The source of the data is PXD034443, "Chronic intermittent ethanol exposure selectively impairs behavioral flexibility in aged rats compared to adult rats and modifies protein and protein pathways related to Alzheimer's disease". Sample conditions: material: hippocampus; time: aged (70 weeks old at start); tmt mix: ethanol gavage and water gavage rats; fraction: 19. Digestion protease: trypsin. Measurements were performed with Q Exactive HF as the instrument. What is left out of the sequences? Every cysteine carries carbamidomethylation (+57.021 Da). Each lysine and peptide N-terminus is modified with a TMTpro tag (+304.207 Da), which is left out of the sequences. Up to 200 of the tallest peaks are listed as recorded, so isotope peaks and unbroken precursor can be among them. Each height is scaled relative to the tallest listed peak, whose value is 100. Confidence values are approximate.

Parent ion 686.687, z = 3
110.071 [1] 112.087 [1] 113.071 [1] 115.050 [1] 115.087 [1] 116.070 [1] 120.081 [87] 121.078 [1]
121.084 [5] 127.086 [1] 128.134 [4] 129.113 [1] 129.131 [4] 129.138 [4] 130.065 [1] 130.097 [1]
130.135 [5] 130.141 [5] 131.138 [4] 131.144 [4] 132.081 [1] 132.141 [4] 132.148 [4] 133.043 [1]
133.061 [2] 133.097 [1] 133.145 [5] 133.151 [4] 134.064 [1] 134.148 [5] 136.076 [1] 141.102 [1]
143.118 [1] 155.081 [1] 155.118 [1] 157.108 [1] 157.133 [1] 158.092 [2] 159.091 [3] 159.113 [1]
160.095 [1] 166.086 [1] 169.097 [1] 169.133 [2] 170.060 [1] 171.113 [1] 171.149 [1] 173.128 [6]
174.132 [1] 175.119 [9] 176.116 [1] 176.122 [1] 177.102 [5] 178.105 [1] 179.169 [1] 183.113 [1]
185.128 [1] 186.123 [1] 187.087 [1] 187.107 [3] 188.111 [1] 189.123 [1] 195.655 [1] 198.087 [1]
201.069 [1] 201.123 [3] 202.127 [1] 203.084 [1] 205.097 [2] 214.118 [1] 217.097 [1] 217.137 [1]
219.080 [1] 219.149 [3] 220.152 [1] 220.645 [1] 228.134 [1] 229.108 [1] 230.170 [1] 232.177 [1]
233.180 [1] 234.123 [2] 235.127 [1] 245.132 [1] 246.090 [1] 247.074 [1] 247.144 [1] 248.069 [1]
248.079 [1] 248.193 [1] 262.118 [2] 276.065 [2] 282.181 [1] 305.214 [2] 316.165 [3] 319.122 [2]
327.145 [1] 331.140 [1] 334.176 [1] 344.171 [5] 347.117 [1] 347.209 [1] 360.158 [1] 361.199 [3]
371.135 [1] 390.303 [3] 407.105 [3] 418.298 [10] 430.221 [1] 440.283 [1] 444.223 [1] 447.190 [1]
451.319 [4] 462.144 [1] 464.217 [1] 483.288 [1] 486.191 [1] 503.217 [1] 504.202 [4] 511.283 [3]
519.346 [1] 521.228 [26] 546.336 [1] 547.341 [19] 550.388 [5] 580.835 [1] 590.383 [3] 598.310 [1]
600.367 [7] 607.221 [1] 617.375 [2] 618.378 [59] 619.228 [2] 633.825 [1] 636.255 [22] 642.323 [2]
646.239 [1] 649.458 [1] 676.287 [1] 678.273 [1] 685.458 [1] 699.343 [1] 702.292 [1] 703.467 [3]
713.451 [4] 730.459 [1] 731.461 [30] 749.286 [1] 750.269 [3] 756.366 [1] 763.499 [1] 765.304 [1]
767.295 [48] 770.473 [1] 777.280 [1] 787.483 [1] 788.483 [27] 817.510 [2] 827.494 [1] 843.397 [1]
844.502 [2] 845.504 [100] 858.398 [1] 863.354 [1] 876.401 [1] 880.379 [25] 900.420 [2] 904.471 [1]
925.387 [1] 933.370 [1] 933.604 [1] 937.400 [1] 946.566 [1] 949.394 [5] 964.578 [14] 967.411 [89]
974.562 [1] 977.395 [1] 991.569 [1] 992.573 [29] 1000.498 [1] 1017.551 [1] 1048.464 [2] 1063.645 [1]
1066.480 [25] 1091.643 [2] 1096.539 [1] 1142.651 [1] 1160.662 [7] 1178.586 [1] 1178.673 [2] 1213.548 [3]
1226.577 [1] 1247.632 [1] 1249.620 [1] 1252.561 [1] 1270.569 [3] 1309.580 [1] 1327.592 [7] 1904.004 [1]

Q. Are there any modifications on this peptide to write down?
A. None to report.

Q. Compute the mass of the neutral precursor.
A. Evaluating 3 × (m/z − 1.00728) gives 2057.039 Da.

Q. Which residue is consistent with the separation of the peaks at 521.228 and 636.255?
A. The observed gap, 115.027, agrees with the residue mass of aspartate (D), 115.027.

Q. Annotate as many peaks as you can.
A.
| m/z | ion |
|---|---|
| 845.50 | b6 |
| 967.41 | y7 |
| 120.08 | imm F |
| 618.38 | b3 |
| 767.30 | y5 |
| 731.46 | b4 |
| 992.57 | b7 |
| 788.48 | b5 |
| 521.23 | y3 |
| 1066.48 | y8 |
| 880.38 | y6 |
| 636.26 | y4 |
| 547.34 | b2 |
| 964.58 | a7 |
| 418.30 | b1 |
| 175.12 | y1 |
| 1327.59 | y11 |
| 1160.66 | b9-H2O |
| 600.37 | b3-H2O |
| 173.13 | internal-SL-CO |
| 121.08 | imm F isotope |
| 177.10 | internal-GF-CO |
| 949.39 | y7-H2O |
| 134.15 | reporter |
| 130.14 | reporter |
| 344.17 | y2-NH3 |
| 130.14 | reporter |
| 133.15 | reporter |
| 128.13 | reporter |
| 713.45 | b4-H2O |
| 132.15 | reporter |
| 129.13 | reporter |
| 131.14 | reporter |
| 131.14 | reporter |
| 129.14 | reporter |
| 133.15 | reporter |
| 132.14 | reporter |
| 504.20 | y3-NH3 |
| 159.09 | imm W |
| 590.38 | a3 |
| 703.47 | a4 |
| 361.20 | y2 |
| 219.15 | internal-FV-CO |
| 390.30 | a1 |
| 1213.55 | y9 |
| 407.11 | internal-MDC |
| 316.17 | internal-FVS-H2O |
| 1270.57 | y10 |
| 750.27 | y5-NH3 |
| 201.12 | internal-SL |
| 187.11 | internal-VS |
| 619.23 | y4-NH3 |
| 1178.67 | b9 |
| 319.12 | internal-CW-CO |
| 158.09 | y1-NH3 |
| 817.51 | a6 |
| 305.21 | cleaved tag |
| 262.12 | internal-GGF |
| 276.07 | internal-DC |
| 1091.64 | b8 |
| 1048.46 | y8-H2O |
| 205.10 | internal-GF |
| 228.13 | internal-LGG |
| 115.05 | internal-GG |
| 159.11 | internal-VS-CO |
| 347.12 | internal-CW |
| 827.49 | b6-H2O |
| 133.04 | imm C(cam) |
| 171.11 | internal-LG |
| 519.35 | a2 |
| 334.18 | internal-FVS |
| 217.14 | internal-LM-CO |
| 770.47 | b5-H2O |
| 974.56 | b7-H2O |
| 863.35 | y6-NH3 |
| 169.10 | internal-VS-H2O |
| 447.19 | internal-SLMD |
| 247.14 | internal-FV |
| 112.09 | imm R-NH3 |
| 360.16 | internal-LMD |
| 756.37 | y13²⁺ |
| 1063.65 | a8 |
| 247.07 | internal-MD |
| 1309.58 | y11-H2O |
| 462.14 | internal-DCW |
| 176.12 | y1 isotope |
| 245.13 | internal-LM |
| 749.29 | y5-H2O |
| 157.11 | y1-H2O |
| 178.11 | internal-GF-CO isotope |
| 220.15 | internal-FV-CO isotope |
| 143.12 | internal-LG-CO |
| 174.13 | internal-SL-CO isotope |
| 160.10 | imm W isotope |
| 183.11 | internal-SL-H2O |
| 503.22 | y3-H2O |
| 157.13 | internal-AL-CO |
| 248.07 | internal-DC-CO |
| 202.13 | internal-SL isotope |
| 219.08 | internal-MD-CO |
| 185.13 | internal-AL |
| 1252.56 | y10-H2O |
| 129.11 | imm R |
| 248.08 | internal-MD isotope |
| 188.11 | internal-VS isotope |

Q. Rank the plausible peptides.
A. IEALGGFVSLMDCWR [99%]